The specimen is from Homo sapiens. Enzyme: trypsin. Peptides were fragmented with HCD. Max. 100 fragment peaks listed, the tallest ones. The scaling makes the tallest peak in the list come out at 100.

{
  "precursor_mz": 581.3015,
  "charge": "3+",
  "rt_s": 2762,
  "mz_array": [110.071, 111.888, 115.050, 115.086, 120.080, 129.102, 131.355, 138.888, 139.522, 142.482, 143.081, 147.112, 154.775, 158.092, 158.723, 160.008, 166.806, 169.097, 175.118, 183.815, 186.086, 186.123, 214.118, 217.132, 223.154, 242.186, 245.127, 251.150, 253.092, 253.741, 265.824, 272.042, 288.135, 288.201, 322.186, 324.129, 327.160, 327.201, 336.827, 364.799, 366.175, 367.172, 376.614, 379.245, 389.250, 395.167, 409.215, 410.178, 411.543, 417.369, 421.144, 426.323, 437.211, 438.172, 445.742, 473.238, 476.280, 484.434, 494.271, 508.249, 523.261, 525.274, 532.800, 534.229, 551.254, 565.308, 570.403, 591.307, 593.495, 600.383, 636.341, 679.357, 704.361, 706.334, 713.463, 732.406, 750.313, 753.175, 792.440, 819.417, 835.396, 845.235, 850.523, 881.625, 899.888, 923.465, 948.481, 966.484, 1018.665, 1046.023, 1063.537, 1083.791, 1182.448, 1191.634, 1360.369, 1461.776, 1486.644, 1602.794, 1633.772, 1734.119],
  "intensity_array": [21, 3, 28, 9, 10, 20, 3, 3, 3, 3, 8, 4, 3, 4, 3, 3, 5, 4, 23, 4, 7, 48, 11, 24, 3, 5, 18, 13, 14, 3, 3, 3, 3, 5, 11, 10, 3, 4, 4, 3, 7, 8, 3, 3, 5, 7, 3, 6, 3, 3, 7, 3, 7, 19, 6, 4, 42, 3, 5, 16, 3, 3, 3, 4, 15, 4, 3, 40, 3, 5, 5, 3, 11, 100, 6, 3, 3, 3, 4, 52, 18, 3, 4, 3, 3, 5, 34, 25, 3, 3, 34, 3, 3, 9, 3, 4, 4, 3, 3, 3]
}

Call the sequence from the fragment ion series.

The precursor ion at m/z 581.3015 carries charge 3+, so its neutral mass is 1740.883 Da.

For the y series, read from the C-terminus and start from water plus a proton (19.018):
y1 175.118: +156.100 = R
y2 288.201: +113.083 = L/I
y3 389.250: +101.049 = T
y4 476.280: +87.030 = S
y5 591.307: +115.027 = D
y6 706.334: +115.027 = D
y7 819.417: +113.083 = L/I
y8 966.484: +147.067 = F
y9 1063.537: +97.053 = P
y10 1191.634: +128.097 = K
Step from the last y ion to MH+: 550.26 = unidentified residues

b series, read from the N-terminus, beginning at a proton (1.007):
b(n) 115.050: +114.043 = perhaps N, or G + G
b(n) 186.086: +71.036 = A
b(n) 438.172: +252.086 = possibly D + H (order not shown)
b(n) 551.254: +113.082 = L/I
b(n) 923.465: +372.211 = unidentified residues

Together the steps give <114.043>A<252.086>LKPFLDDSTLR, with each open stretch written as its mass. Any L could be I.

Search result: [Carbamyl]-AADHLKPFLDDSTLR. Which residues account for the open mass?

114.043: [Carbamyl]-A, 114.043 by calculation
252.086: DH, 252.086 by calculation
Peptide mass: 1740.879 Da (calculated).

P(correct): 0.99
Explained peaks: y1 = 175.118; y2 = 288.201; y3 = 389.250; y4 = 476.280; y5 = 591.307; y6 = 706.334; y7 = 819.417; y8 = 966.484; y9 = 1063.537; y10 = 1191.634; b1 = 115.050; b2 = 186.086; b4 = 438.172; b5 = 551.254; b8 = 923.465; y3-H2O++ = 186.123; y8-H2O = 948.481; a2 = 158.092; a4 = 410.178; a5 = 523.261; internal PF-CO = 217.132; internal HL-CO = 223.154; internal LK = 242.186; internal PF = 245.127; internal HL = 251.150; internal DH = 253.092; internal ADH = 324.129; internal DHL = 366.175; internal HLK = 379.245; internal ADHL = 437.211; internal PFLD = 473.238; internal DHLK = 494.271; imm(H) = 110.071; imm(F) = 120.080